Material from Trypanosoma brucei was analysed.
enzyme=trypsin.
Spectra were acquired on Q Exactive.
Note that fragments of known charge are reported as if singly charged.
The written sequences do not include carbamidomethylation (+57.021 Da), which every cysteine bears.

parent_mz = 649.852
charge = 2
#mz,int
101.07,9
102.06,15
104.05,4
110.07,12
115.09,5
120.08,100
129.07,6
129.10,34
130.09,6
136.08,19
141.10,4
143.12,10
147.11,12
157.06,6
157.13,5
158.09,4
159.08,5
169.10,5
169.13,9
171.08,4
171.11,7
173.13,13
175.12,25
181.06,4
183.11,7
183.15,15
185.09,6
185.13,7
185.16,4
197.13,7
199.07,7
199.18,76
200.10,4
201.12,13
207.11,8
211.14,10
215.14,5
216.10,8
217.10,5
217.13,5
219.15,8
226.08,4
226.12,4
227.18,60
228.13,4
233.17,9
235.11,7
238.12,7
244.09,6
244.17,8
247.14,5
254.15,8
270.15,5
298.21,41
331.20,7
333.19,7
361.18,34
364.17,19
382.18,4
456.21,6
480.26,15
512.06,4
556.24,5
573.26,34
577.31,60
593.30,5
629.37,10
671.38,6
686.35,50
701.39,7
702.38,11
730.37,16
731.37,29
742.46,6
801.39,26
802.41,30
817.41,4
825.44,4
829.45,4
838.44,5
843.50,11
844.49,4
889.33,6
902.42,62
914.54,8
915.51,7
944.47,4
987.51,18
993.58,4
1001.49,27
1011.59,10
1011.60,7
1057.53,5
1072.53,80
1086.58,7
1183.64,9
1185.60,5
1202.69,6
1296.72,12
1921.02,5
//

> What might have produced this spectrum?
IIAVTDLPN(+0.98)GER - 98%

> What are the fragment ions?
y1 at 175.12; y3 at 361.18; y5 at 573.26; y6 at 686.35; y8 at 902.42; y9 at 1001.49; y10 at 1072.53; y11 at 1185.60; b2 at 227.18; b3 at 298.21; y1-NH3 at 158.09; y5-NH3 at 556.24; a2 at 199.18; imm. E at 102.06

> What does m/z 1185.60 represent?
The annotation at m/z 1185.60 is y11, which stands for the last 11 residues (IAVTDLPNGER), charge 1+.

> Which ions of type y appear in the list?
y1, y3, y5, y6, y8, y9, y10 and y11.

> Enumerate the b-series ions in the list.
b2 and b3.

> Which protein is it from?
dolichyl-diphosphooligosaccharide--protein glycotransferase (Tb05.28F8.510, Q57W34), residues 570 to 581.